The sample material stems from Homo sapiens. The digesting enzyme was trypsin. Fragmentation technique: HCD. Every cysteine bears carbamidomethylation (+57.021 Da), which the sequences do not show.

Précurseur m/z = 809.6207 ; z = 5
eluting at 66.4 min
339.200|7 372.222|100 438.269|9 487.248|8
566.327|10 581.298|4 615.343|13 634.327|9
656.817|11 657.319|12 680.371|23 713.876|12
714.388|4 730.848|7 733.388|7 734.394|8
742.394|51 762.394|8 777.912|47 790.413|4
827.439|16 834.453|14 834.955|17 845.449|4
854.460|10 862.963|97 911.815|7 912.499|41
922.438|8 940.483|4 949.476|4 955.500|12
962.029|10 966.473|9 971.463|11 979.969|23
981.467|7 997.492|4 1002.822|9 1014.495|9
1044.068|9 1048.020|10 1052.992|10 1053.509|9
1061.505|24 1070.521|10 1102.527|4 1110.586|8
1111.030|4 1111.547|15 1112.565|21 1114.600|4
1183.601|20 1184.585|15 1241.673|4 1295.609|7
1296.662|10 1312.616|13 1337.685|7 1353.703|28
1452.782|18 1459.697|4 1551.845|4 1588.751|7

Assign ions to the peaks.
372.222	y3 +PQK
487.248	y4 +D
615.343	y5 +K
1241.673	y10
713.876	y12²⁺ +NA
742.394	y13²⁺ +G
777.912	y14²⁺ +A
834.453	y15²⁺ +L
862.963	y16²⁺ +G
912.499	y17²⁺ +V
962.029	y18²⁺ +V
438.269	b4
566.327	b5 +Q
680.371	b6 +N
827.439	b7 +F
955.500	b8 +Q
1070.521	b9 +D
1312.616	b11 +NQ
1459.697	b12 +F
979.969	b16²⁺
1061.505	b17²⁺ +Y
1111.030	b18²⁺ +V
997.492	y8-H2O
1110.586	y9-H2O
733.388	y13-H2O²⁺
854.460	y16-NH3²⁺
1053.509	b9-NH3
1295.609	b11-NH3
971.463	b16-NH3²⁺
1052.992	b17-NH3²⁺
1102.527	b18-NH3²⁺
339.200	int. PLQ
581.298	int. PLQQN
834.955	y15²⁺ isotope

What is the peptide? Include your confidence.
- VPLQQNFQDNQFQGKWYVVGLAGNAILREDKDPQK	0.95

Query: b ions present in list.
b4, b5, b6, b7, b8, b9, b11, b12, b16, b17 and b18.